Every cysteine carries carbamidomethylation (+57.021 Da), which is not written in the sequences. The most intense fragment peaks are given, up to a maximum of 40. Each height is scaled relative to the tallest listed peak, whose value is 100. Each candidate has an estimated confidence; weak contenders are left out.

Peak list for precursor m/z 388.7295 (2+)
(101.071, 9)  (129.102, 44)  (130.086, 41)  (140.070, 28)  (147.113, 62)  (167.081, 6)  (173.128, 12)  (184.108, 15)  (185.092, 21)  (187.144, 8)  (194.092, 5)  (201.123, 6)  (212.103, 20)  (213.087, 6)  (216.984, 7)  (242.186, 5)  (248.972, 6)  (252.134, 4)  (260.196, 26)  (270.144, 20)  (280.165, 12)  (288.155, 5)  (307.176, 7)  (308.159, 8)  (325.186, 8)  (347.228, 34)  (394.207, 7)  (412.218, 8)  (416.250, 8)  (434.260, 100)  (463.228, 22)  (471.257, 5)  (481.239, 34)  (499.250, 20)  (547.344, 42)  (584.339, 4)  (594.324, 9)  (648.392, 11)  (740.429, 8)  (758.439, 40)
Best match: QTLSSLK
Certainty: 0.99
Other possibilities: n/a
Modified residues: none | Theoretical neutral mass: 775.4440 Da | Error: +0.6 ppm | Explained intensity: 65% | Order taken from the database: none
What each peak is: 434.260 y4 | 147.113 y1 | 129.102 y1-H2O | 547.344 y5 | 130.086 y1-NH3 | 347.228 y3 | 260.196 y2 | 270.144 int(LSS-H2O) | 212.103 b2-H2O | 499.250 b5-H2O | 173.128 int(LS-CO) | 648.392 y6 | 101.071 a1 | 416.250 y4-H2O | 412.218 b4-H2O | 325.186 b3-H2O | 201.123 int(LS) | 213.087 b2-NH3 | 288.155 int(LSS) | 242.186 y2-H2O

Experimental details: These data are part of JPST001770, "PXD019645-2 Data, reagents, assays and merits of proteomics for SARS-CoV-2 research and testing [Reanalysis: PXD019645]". Protease: trypsin. MS instrument: Orbitrap Fusion Lumos.